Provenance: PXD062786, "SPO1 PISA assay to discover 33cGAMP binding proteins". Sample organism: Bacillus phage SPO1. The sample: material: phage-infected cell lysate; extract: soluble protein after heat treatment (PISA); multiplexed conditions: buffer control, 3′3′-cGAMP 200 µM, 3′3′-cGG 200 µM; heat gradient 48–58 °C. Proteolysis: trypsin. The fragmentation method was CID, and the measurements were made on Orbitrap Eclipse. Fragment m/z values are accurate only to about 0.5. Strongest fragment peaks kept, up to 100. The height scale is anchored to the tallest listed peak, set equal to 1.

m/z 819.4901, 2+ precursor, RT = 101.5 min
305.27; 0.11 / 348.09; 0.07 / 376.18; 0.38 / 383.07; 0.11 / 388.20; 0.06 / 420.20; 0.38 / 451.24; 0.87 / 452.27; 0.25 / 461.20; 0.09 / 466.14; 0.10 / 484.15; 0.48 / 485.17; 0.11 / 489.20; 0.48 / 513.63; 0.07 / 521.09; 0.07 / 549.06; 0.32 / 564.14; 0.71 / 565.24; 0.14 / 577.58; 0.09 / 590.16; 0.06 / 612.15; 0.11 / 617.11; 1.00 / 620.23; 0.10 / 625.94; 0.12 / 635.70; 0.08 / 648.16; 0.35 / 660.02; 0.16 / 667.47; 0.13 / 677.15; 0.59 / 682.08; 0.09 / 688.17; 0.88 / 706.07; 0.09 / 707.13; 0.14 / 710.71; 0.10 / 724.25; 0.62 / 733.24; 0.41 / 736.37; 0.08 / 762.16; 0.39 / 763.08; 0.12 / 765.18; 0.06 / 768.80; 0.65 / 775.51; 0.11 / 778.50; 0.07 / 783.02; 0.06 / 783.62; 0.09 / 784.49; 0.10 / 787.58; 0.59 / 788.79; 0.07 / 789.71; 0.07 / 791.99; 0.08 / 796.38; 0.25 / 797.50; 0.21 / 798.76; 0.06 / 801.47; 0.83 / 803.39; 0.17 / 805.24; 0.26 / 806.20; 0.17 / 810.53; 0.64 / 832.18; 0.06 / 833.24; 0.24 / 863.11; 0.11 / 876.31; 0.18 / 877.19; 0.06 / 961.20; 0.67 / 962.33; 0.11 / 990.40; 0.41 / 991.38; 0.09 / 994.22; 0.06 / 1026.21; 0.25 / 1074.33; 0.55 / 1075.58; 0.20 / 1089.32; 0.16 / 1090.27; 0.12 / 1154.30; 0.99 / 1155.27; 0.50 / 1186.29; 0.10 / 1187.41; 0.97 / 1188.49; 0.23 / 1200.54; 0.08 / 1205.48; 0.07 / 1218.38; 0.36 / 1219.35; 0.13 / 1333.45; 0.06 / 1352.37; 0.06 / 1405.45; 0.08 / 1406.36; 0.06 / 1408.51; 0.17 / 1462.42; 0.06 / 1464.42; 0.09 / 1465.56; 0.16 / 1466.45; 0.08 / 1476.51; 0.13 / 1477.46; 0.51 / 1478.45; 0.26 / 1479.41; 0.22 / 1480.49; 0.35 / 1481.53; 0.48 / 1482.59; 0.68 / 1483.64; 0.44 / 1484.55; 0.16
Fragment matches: {"y1": 451.24, "y2": 564.14, "y3": 677.15, "y4": 805.24, "y5": 876.31, "y6": 990.40, "y8": 1218.38, "b2": 549.06, "b3": 648.16, "b4": 762.16, "b5": 833.24, "b6": 961.20, "b7": 1074.33, "b8": 1187.41, "y8-H2O": 1200.54, "a2": 521.09, "a3": 620.23, "precursor-H2O++": 810.53, "y1 iso1": 452.27, "y2 iso1": 565.24, "b4 iso1": 763.08, "y4 iso1": 806.20, "y5 iso1": 877.19, "b6 iso1": 962.33, "y6 iso1": 991.38, "b8 iso1": 1188.49, "y8 iso1": 1219.35}
Plausible peptides:
1) (+304.21)-DEVNAQILK(+304.21) - near certain, 99%
Modified residues: a TMTpro tag on the N-terminus and a TMTpro tag on K9; Chemical formula: C60[13C]14H126N14[15N]4O22; Theoretical neutral mass: 1636.9645 Da; Intensity explained: 35%; Bonds covered: 8 of 8; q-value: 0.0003; Precursor neutral mass: 1636.966 Da